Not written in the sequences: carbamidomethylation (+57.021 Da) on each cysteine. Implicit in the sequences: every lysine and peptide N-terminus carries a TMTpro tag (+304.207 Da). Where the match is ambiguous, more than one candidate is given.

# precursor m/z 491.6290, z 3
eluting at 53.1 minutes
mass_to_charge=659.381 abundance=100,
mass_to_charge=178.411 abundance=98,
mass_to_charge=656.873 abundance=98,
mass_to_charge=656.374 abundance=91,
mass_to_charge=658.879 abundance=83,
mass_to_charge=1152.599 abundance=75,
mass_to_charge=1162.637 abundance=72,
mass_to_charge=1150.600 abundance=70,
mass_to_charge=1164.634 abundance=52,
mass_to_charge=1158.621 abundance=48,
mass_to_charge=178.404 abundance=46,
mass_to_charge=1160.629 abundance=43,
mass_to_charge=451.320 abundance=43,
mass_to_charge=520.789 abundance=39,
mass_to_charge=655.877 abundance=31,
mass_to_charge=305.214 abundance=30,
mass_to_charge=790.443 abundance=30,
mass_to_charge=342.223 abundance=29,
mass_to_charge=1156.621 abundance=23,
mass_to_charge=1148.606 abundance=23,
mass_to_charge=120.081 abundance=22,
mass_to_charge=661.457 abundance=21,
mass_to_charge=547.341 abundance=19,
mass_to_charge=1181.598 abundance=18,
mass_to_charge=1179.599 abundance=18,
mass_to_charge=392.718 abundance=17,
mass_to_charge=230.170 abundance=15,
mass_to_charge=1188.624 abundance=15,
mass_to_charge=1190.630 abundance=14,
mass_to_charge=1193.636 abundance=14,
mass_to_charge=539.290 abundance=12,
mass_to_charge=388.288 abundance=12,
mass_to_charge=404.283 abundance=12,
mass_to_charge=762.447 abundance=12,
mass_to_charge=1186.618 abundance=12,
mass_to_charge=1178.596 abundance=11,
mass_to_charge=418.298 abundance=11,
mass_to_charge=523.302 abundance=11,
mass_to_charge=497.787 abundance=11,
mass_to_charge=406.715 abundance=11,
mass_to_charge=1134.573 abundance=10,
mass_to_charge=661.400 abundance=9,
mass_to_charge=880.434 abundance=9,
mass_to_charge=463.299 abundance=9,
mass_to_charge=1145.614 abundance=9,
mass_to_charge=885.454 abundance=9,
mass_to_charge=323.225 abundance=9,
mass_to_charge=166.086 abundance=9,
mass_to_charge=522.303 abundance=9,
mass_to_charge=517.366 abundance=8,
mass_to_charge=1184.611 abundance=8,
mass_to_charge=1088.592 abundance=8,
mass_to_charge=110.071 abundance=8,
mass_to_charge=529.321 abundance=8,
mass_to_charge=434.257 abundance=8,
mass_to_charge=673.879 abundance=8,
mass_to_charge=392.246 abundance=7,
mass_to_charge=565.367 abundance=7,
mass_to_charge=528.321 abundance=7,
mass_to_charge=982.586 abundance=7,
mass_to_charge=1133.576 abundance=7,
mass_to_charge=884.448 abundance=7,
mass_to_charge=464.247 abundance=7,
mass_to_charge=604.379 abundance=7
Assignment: WLGEPIK, carrying a sodium ion in place of a proton (+21.982 Da) at an undetermined site
Conf.: tentative, 40%
Competing matches: another sequence or form - tentative, 60%
Neutral mass: 1471.865 Da
Ion assignments: 451.320: y1; 661.457: y3; 982.586: y6; 604.379: b2; 661.400: b3; 463.299: a1; 305.214: cleaved tag

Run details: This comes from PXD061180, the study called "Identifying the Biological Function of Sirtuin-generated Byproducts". The sample originates from Homo sapiens. Sample details: strain: HCT116; material: cell lysate; extract: soluble fraction after 48-58 °C heat gradient; multiplexed treatments: water control, O-acetyl-ADP-ribose, ADP-ribose, nicotinamide, NAD, AMP (1 mM each). Proteins were proteolysed with trypsin. Recorded with HCD fragmentation (instrument: Orbitrap Fusion Lumos).